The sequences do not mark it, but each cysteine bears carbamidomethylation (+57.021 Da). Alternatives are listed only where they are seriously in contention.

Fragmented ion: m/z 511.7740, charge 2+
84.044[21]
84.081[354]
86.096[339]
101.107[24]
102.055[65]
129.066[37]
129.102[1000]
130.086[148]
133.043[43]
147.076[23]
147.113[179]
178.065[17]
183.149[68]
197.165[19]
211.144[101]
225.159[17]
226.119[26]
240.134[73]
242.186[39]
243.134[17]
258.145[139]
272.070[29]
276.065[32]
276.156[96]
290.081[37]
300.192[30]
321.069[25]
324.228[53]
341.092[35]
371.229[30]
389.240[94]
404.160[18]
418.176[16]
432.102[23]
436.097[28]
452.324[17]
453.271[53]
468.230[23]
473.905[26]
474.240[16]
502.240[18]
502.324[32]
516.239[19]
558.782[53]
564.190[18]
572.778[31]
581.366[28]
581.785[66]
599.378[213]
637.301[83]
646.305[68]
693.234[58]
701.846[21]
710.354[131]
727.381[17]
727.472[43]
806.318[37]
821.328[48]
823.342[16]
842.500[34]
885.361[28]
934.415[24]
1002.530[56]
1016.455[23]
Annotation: 84.044 -> imm. E-H2O, 84.081 -> imm. K-NH3, 86.096 -> imm. L/I, 101.107 -> a1, 102.055 -> imm. E, 129.102 -> y1-H2O, 130.086 -> y1-NH3, 147.113 -> y1, 258.145 -> y2-H2O, 276.156 -> y2, 371.229 -> y3-H2O, 389.240 -> y3, 502.324 -> y4
Match: KPQS[Phospho]IIEK, probability 98%
Mods: phosphorylation on S4; Molecular formula: C42H76N11O16P; Error: +12.2 ppm; Matched intensity: 55%; Observed mass: 1021.533 Da

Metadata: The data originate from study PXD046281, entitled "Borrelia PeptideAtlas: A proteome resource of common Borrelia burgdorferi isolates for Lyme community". Sample: Borreliella burgdorferi. Sample conditions: run type: fraction series; strain: B31-5A4; extract: total proteome, high pH reversed-phase fractionation; fraction: fraction 12.